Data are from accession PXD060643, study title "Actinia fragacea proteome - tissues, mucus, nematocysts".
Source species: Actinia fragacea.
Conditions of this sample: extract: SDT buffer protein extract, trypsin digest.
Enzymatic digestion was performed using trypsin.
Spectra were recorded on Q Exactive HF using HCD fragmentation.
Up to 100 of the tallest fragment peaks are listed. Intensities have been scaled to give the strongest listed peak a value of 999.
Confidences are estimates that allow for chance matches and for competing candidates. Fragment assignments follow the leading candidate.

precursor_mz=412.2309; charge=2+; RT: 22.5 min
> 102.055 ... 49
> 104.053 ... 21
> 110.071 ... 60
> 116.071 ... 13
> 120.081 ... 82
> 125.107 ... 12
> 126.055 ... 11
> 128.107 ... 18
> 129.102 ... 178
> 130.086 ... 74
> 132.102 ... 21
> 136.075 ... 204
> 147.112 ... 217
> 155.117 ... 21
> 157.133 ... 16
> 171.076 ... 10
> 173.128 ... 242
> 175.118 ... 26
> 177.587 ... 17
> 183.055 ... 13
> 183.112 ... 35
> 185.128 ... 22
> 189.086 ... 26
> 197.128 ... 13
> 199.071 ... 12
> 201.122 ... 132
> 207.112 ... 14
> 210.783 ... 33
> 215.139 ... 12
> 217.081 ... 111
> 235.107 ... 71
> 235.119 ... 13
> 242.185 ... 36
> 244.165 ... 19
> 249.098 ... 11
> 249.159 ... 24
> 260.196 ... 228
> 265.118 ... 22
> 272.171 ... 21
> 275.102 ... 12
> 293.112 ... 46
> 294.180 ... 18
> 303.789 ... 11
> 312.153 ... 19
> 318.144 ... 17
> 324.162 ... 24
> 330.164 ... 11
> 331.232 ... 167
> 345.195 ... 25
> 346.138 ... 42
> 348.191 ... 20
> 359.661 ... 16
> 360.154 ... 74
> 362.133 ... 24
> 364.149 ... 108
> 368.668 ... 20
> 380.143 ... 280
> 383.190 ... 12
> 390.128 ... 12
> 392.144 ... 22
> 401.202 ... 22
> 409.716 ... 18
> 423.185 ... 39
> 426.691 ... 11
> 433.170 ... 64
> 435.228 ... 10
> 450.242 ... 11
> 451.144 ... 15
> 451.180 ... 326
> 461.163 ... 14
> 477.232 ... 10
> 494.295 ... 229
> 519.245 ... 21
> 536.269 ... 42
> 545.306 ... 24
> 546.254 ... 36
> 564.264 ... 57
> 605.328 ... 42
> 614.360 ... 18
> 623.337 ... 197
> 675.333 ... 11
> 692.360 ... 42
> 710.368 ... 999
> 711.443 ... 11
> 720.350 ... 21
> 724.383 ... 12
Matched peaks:
| m/z | ion |
|---|---|
| 102.055 | imm(E) |
| 129.102 | y1-H2O |
| 130.086 | y1-NH3 |
| 136.075 | imm(Y) |
| 147.112 | y1 |
| 157.133 | int. AL-CO |
| 173.128 | a2 |
| 183.112 | b2-H2O |
| 185.128 | int. AL |
| 189.086 | int. SE-CO |
| 199.071 | int. SE-H2O |
| 201.122 | b2 |
| 207.112 | int. YA-CO |
| 217.081 | int. SE |
| 235.107 | int. YA |
| 242.185 | y2-H2O |
| 260.196 | y2 |
| 265.118 | int. EY-CO |
| 275.102 | int. EY-H2O |
| 293.112 | int. EY |
| 312.153 | b3-H2O |
| 330.164 | b3 |
| 331.232 | y3 |
| 346.138 | int. EYA-H2O |
| 348.191 | int. YAL |
| 362.133 | int. SEY-H2O |
| 364.149 | int. EYA |
| 380.143 | int. SEY |
| 451.180 | int. SEYA |
| 477.232 | int. EYAL |
| 494.295 | y4 |
| 536.269 | a5 |
| 546.254 | b5-H2O |
| 564.264 | b5 |
| 605.328 | y5-H2O |
| 623.337 | y5 |
| 692.360 | y6-H2O |
| 710.368 | y6 |
Likeliest peptide: ISEYALK (0.99)
Modifications: none
Elemental formula: C38H62N8O12
Calculated monoisotopic mass: 822.4487 Da
Error: -1.8 ppm
Matched intensity: 81%
Cleavages seen: 6 of 6
Protein: Glutamate dehydrogenase (LOC116301251, A0A6P8IH17)
Protein positions: 334-340
Residues whose order the peaks leave open: none